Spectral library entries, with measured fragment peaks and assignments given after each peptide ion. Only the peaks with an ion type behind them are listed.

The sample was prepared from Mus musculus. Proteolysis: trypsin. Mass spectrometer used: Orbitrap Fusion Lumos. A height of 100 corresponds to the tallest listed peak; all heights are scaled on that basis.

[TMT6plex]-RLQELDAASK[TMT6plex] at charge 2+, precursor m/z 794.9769
* 230.170,100.0 cleaved tag
* 984.568,65.6 b6
* 786.463,47.1 precursor-NH3^2+
* 605.383,46.4 y4
* 376.276,30.2 y1
* 967.542,27.2 b6-NH3
* 463.308,18.0 y2
* 739.431,17.4 b4-NH3
* 386.272,16.5 b1
* 756.459,16.2 b4
* 785.969,9.4 precursor-H2O^2+
* 833.495,9.2 y6
* 1038.578,8.7 b7-NH3
* 610.388,8.5 b3-NH3
* 534.346,7.8 y3
* 1185.677,7.2 y9-H2O
* 720.411,7.0 y5
* 869.543,6.5 b5
* 852.515,5.8 b5-NH3
* 492.787,5.8 b6^2+
* 482.328,5.7 b2-NH3
* 1196.649,5.2 b9-NH3
* 728.460,5.1 a4
* 962.536,4.7 y7
* 593.833,4.2 y9-NH3^2+
Certainty: 99%

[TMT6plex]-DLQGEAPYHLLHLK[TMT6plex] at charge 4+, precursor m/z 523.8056
* 376.276,100.0 y1
* 489.361,89.7 y2
* 626.420,87.6 y3
* 643.362,75.0 b4
* 458.282,73.3 b2
* 345.198,71.7 b1
* 739.504,71.4 y4
* 230.171,64.2 cleaved tag
* 772.405,55.1 b5
* 586.341,49.3 b3
* 251.151,39.0 internal-HL
* 852.588,33.0 y5
* 495.327,32.5 y6^2+
* 398.183,32.0 internal-PYH
* 744.410,25.2 a5
* 430.287,24.0 a2
* 576.859,20.4 y7^2+
* 511.267,20.0 internal-PYHL
* 223.156,19.0 internal-HL-CO
* 625.385,18.7 y8^2+
* 301.130,18.4 internal-YH
* 755.378,18.3 b5-NH3
* 313.714,16.6 y3^2+
* 626.336,16.2 b4-NH3
* 187.072,15.3 internal-GE
* 843.442,15.1 b6
* 364.235,14.7 internal-HLL
* 414.214,12.6 internal-YHL
* 136.076,11.6 imm Y
* 624.351,10.6 internal-PYHLL
* 558.346,10.3 a3
* 417.260,10.0 y8^3+
* 660.904,8.5 y9^2+
* 426.798,6.5 y5^2+
* 159.077,5.5 internal-GE-CO
* 1103.557,5.3 b8
* 370.255,5.2 y4^2+
* 989.645,5.0 y6
* 273.135,4.5 internal-YH-CO
Certainty: 99%

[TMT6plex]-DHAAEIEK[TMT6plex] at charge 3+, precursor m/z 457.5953
* 241.632,100.0 b2^2+
* 482.257,99.8 b2
* 505.319,58.3 y2
* 345.198,53.2 b1
* 376.276,53.1 y1
* 277.151,51.4 b3^2+
* 230.171,40.0 cleaved tag
* 553.294,26.9 b3
* 454.262,23.2 a2
* 312.669,19.9 b4^2+
* 618.403,18.7 y3
* 624.331,15.2 b4
* 753.374,11.2 b5
* 487.309,10.8 y2-H2O
* 525.299,7.5 a3
* 747.446,7.4 y4
* 729.435,7.1 y4-H2O
* 377.191,6.4 b5^2+
* 725.380,5.9 a5
* 201.087,5.4 internal-AE
* 818.483,4.8 y5
* 143.082,4.6 internal-AA
* 173.092,4.3 internal-AE-CO
* 464.246,3.3 b2-H2O
* 596.336,3.3 a4
* 244.158,3.0 y2-H2O^2+
Certainty: 99%

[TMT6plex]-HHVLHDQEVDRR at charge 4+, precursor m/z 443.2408
* 367.230,100.0 b1
* 230.171,56.0 cleaved tag
* 175.119,48.4 y1
* 504.289,42.2 b2
* 339.235,23.7 a1
* 166.114,20.4 y2^2+
* 253.094,20.3 internal-HD
* 252.648,20.2 b2^2+
* 476.294,15.2 a2
* 251.151,14.8 internal-LH
* 314.194,13.1 y2-NH3
* 331.221,13.0 y2
* 401.713,12.4 y6^2+
* 527.756,9.8 y8^2+
* 603.357,8.6 b3
* 209.140,8.3 internal-HV-CO
* 459.226,8.2 y7^2+
* 900.417,8.1 y7-NH3
* 223.156,8.0 internal-LH-CO
* 158.093,6.6 y1-NH3
* 393.200,6.3 y6-NH3^2+
* 244.093,5.7 internal-DQ
* 584.298,5.7 y9^2+
* 366.178,5.4 internal-LHD
* 352.173,5.4 y8^3+
* 528.290,5.4 y4-NH3
* 302.182,5.2 b3^2+
* 785.391,5.2 y6-NH3
* 373.136,5.1 internal-DQE
* 429.221,5.0 y3-NH3
* 392.707,5.0 y6-H2O^2+
* 313.210,4.8 y2-H2O
* 273.162,4.1 y4^2+
* 519.243,4.0 y8-NH3^2+
* 157.109,3.9 y1-H2O
* 237.135,3.8 internal-HV
* 510.195,3.7 internal-HDQE
Certainty: 99%

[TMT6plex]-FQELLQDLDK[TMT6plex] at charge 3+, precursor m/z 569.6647
* 634.341,100.0 b3
* 747.425,49.2 b4
* 376.277,47.2 y1
* 491.304,39.9 y2
* 230.171,36.3 cleaved tag
* 719.419,23.3 y4
* 505.298,21.4 b2
* 606.346,20.1 a3
* 604.388,17.3 y3
* 377.239,11.9 b1
* 860.509,11.4 b5
* 830.447,7.7 y5-NH3
* 244.093,5.9 internal-QD
* 201.124,5.8 internal-DL-CO
* 847.473,4.8 y5
* 1103.595,4.5 b7
* 349.244,3.5 a1
* 357.178,3.4 internal-LQD
* 415.236,3.2 y5-H2O^2+
* 832.513,3.1 a5
* 120.081,3.0 imm F
* 242.150,2.9 internal-LQ
* 477.303,2.4 a2
* 473.292,1.8 y2-H2O
* 829.460,1.5 y5-H2O
* 960.563,1.5 y6
* 474.277,1.3 y2-NH3
* 229.119,1.2 internal-DL
* 488.272,1.1 b2-NH3
* 988.566,1.1 b6
Certainty: 99%

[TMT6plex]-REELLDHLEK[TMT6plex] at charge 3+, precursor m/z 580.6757
* 376.276,100.0 y1
* 230.171,91.3 cleaved tag
* 493.280,78.8 b6^2+
* 505.319,48.0 y2
* 618.403,30.5 y3
* 985.551,25.1 b6
* 755.461,12.7 y4
* 627.331,12.0 b3-NH3
* 322.683,10.7 b3^2+
* 561.810,10.4 b7^2+
* 740.413,8.3 b4-NH3
* 968.524,8.1 b6-NH3
* 487.309,6.4 y2-H2O
Certainty: 99%